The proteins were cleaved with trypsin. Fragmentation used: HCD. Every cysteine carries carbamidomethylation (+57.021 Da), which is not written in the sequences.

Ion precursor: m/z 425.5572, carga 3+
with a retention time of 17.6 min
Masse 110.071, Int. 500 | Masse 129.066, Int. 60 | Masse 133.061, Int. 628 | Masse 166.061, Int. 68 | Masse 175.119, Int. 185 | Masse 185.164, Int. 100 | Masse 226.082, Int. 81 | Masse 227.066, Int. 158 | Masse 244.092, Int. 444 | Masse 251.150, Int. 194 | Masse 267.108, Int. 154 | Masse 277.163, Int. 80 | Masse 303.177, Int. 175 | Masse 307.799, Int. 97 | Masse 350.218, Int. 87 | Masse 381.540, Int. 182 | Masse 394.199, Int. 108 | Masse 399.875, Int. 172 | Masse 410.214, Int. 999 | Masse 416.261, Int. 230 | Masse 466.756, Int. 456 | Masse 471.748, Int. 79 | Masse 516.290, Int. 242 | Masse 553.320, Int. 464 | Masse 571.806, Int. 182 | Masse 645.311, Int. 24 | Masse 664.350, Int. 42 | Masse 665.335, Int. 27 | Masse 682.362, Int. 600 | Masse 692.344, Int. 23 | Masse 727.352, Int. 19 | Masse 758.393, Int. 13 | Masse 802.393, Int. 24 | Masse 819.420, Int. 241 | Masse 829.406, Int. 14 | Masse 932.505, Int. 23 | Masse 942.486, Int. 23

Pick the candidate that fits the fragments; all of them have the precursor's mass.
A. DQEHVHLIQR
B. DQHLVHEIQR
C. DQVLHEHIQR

The answer is DQVLHEHIQR, option C.

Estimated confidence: very high
Fragment annotation: y6^2 410.214 | y5 682.362 | immonium H 110.071 | y4 553.320 | y7^2 466.756 | b2 244.092 | y8^2 516.290 | y6 819.420 | y3 416.261 | int. LH 251.150 | y1 175.119 | y9-17^2 571.806 | y2 303.177 | b2-17 227.066 | int. HE 267.108 | int. VLH 350.218 | b2-18 226.082 | y4^2 277.163 | y5-18 664.350 | y5-17 665.335 | y6-17 802.393 | y7 932.505